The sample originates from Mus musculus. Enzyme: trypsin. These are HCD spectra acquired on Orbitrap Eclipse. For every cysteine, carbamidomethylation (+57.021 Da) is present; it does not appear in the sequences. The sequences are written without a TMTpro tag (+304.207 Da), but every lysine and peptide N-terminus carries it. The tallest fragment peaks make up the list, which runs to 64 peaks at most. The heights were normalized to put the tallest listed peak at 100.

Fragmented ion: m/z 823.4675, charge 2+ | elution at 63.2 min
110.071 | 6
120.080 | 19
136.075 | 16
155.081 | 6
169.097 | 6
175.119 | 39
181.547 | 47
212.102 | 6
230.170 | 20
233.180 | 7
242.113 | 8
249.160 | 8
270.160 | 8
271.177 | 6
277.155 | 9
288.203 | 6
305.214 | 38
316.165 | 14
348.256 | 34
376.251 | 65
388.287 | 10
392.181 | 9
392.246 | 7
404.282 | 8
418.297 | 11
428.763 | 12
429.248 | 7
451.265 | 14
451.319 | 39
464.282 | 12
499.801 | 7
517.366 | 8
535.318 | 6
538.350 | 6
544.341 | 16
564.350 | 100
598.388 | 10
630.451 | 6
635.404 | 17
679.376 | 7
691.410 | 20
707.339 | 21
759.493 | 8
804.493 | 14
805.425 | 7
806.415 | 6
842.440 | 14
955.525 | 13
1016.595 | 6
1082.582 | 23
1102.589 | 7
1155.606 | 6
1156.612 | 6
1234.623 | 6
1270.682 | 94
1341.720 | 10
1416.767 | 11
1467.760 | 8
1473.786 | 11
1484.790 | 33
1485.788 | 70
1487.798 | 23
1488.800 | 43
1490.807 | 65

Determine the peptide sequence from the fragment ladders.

Converting the precursor at m/z 823.4675 (2+) to neutral mass gives 1644.920 Da.

y-ion series, C-terminus onward, starting at 19.018 (water plus a proton):
y1 175.119: +156.101 = R
y2 288.203: +113.084 = L/I
y3 451.265: +163.062 = Y
y4 564.350: +113.085 = L/I
y5 679.376: +115.026 = D
y6 842.440: +163.064 = Y
y7 955.525: +113.085 = L/I
y8 1102.589: +147.064 = F
y10 1270.682: +168.093 = tentatively A + P, order unknown
Interval from the last y ion to the full peptide (MH+): 375.25 = A with the terminal +304.21

b fragments, read from the N-terminus, starting with one proton (1.007):
b1 376.251: +375.244 = A with the terminal +304.21
b3 544.341: +168.090 = tentatively A + P, order unknown
b4 691.410: +147.069 = F
b5 804.493: +113.083 = L/I
b7 1082.582: +278.089 = tentatively D + Y, or F + M, or M + M(+15.99), order unknown

Result: A(168.090 Da)FLYDLYLR, incomplete where a mass is shown. Leu and Ile weigh the same, so both are written L.

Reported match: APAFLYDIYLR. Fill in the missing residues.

168.090 Da is PA, whose residues add up to 168.090.
Peptide mass: 1644.920 Da (calculated).

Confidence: confident, 99%
Matched peaks:
y4	564.350
y10	1270.682
b1	376.251
y1	175.119
cleaved tag	305.214
a1	348.256
b7	1082.582
internal PAFLYD	707.339
b4	691.410
F immonium	120.080
b3	544.341
Y immonium	136.075
y3	451.265
internal PAF	316.165
y6	842.440
b5	804.493
y7	955.525
internal LYD	392.181
internal LY	277.155
internal LY-CO	249.160
internal PAFL	429.248
y8	1102.589
y5	679.376
y2-NH3	271.177
y9-NH3	1156.612
internal PA	169.097
y2	288.203